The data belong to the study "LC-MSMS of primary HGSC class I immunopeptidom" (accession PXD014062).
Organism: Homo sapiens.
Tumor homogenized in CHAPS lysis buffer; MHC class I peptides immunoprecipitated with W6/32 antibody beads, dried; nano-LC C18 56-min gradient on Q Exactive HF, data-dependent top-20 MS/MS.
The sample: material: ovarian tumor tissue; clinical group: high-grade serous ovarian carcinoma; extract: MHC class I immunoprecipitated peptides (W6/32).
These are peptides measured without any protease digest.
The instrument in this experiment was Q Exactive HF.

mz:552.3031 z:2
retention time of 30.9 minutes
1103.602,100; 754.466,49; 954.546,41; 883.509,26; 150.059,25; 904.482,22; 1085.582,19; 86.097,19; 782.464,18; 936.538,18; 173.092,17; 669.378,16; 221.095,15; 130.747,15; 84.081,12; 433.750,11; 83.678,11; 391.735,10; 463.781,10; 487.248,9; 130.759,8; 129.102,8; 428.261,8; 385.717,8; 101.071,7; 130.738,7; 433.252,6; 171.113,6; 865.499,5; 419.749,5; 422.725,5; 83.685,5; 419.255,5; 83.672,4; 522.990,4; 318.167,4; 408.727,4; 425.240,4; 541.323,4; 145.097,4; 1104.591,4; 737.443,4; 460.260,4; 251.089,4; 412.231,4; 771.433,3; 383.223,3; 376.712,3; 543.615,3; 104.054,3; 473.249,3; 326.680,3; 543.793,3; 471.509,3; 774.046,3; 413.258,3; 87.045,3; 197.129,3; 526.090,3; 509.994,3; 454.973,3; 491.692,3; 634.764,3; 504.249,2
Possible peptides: {"KRQQQLTAM": "confident, 99%"}
Mods: none | Order not fixed by the main ion series: K1-Q3
Fragment assignments: 84.081 immonium K-NH3 | 86.097 immonium L/I | 101.071 immonium Q | 104.054 immonium M | 150.059 y1+ | 221.095 y2+ | 326.680 b5-NH3++ | 383.223 b6-NH3++ | 391.735 b6++ | 413.258 b3+ | 433.252 b7-H2O++ | 541.323 b4+ | 543.793 p-NH3++ | 669.378 b5+ | 754.466 a6+ | 782.464 b6+ | 865.499 b7-H2O+ | 883.509 b7+ | 936.538 b8-H2O+ | 954.546 b8+ | 1103.602 p+